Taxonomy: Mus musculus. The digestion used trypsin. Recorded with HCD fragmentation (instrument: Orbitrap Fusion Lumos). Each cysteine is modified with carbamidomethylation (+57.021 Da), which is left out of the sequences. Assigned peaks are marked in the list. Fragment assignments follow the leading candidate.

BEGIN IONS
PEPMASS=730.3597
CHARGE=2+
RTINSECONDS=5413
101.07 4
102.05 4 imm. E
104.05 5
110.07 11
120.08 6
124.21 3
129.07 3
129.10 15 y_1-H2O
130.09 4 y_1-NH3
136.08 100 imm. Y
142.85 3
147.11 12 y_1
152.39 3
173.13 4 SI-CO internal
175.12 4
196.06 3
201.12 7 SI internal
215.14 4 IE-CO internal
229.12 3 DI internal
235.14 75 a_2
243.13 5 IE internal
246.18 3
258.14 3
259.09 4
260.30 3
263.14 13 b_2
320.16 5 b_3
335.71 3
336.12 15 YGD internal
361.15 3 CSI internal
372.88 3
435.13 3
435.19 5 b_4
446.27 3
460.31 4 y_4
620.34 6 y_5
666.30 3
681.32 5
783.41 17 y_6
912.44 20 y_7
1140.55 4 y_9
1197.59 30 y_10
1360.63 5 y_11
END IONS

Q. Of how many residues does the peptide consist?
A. Its length is 12 residues.

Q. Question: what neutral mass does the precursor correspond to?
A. It is 1458.705 Da, since (m/z − 1.00728) × 2 gives that value.

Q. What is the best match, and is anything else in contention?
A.
  VYGDIEYCSIIK [almost certain]

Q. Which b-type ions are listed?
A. b2, b3 and b4.